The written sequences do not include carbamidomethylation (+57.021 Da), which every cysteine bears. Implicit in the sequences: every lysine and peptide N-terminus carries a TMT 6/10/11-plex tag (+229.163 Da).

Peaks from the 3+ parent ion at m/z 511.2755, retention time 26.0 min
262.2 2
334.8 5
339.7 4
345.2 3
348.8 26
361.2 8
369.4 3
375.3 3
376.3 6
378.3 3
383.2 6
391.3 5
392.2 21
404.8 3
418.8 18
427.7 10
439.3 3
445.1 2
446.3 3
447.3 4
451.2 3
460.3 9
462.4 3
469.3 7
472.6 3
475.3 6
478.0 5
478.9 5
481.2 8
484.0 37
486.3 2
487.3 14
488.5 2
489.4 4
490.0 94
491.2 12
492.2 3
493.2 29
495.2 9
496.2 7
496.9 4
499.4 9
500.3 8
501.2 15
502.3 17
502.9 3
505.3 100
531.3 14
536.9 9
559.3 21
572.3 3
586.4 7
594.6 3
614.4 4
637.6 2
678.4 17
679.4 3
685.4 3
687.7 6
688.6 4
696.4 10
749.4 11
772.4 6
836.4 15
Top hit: DTLHSAM(ox)AVVSR (very strong, 99%)
Modifications: oxidation on M7 | Formula: C61[13C]4H111N18[15N]O21S | Calculated mass: 1530.8027 Da | Mass error: +1.3 ppm | Intensity explained: 48% | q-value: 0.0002 | Order taken from the database: S11-R12
Ions assigned: 262.2 = y2 +SR, 361.2 = y3 +V, 460.3 = y4 +V, 531.3 = y5 +A, 678.4 = y6 +M(ox), 749.4 = y7 +A, 375.3 = y7²⁺, 836.4 = y8 +S, 487.3 = y9²⁺ +H, 345.2 = b1 +D, 446.3 = b2 +T, 559.3 = b3 +L, 696.4 = b4 +H, 348.8 = b4²⁺, 392.2 = b5²⁺ +S, 427.7 = b6²⁺ +A, 501.2 = b7²⁺ +M(ox), 536.9 = b8²⁺ +A, 418.8 = y8²⁺ or b6-H2O²⁺, 505.3 = prec-H2O³⁺

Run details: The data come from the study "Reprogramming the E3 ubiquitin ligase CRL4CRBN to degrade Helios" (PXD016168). The sample comes from Homo sapiens. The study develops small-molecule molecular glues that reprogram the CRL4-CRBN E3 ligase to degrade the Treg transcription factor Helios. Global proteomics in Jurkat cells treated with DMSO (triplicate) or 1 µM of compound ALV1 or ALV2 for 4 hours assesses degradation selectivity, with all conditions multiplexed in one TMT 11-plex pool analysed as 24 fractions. Sample details: run type: fraction series; strain: Jurkat; material: cells; health: T-cell acute lymphoblastic leukemia cell line; time: 4 hours; tmt channels: vehicle (DMSO) x3, ALV1 1 µM, ALV2 1 µM; fraction: 7. Cleavage enzyme: trypsin. Fragmentation: CID; instrument: Orbitrap Fusion Lumos. Fragments were measured at unit resolution, so match them within 0.5 m/z.